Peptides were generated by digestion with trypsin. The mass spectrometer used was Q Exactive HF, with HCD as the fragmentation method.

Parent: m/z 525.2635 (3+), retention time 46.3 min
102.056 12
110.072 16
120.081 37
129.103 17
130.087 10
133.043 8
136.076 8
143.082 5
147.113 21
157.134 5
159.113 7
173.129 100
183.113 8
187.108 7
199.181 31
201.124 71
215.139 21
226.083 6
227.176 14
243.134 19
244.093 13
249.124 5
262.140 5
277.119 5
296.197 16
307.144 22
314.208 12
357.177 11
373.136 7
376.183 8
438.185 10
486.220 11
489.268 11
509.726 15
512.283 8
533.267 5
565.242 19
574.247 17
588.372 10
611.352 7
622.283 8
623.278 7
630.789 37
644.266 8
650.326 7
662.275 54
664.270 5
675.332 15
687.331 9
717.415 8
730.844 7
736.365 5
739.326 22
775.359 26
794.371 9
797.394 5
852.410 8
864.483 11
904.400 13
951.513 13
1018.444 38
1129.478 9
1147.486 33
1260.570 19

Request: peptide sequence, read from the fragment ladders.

The neutral mass is 1572.769 Da for the 3+ precursor at m/z 525.2635.

Start at 19.018 (water plus a proton) and follow the y series from the C-terminus:
y1 147.113: +128.095 = K
y2 307.144: +160.031 = C(+57.02)
y3 438.185: +131.041 = M
y5 662.275: +224.090 = a gap (could be H + S, in either order)
y6 775.359: +113.084 = L/I
y7 904.400: +129.041 = E
y8 1018.444: +114.044 = N
y9 1147.486: +129.042 = E
y10 1260.570: +113.084 = L/I
Difference between MH+ and the last y ion: 313.21 = an unread stretch

Starting from a proton (1.007), the b series reads from the N-terminus:
b2 201.124: +200.117 = a gap (could be L/I + S, or T + V, in either order)
b3 314.208: +113.084 = L/I

So far the sequence reads <200.117>LLENEL<224.090>MC[+57.0215]K, with masses in place of the unread parts. Any L could be I.

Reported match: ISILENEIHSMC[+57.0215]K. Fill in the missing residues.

Gap 200.117 -> IS (200.116)
Gap 224.090 -> HS (224.091)
The peptide's calculated mass is 1572.764 Da.

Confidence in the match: high
Peak labels: imm E = 102.056; imm H = 110.072; y1-H2O = 129.103; y1-NH3 = 130.087; imm C(cam) = 133.043; y1 = 147.113; a2 = 173.129; b2-H2O = 183.113; int. IL-CO = 199.181; b2 = 201.124; int. LE-CO = 215.139; int. EN-H2O = 226.083; int. IL = 227.176; int. LE = 243.134; int. EN = 244.093; b3-H2O = 296.197; y2 = 307.144; b3 = 314.208; int. LEN = 357.177; int. ENE = 373.136; y3 = 438.185; int. LENE = 486.220; y8²⁺ = 509.726; y9-H2O²⁺ = 565.242; y9²⁺ = 574.247; y10²⁺ = 630.789; y5-H2O = 644.266; y5 = 662.275; y11²⁺ = 687.331; y12²⁺ = 730.844; y6 = 775.359; y7 = 904.400; y8 = 1018.444; y9-H2O = 1129.478; y9 = 1147.486; y10 = 1260.570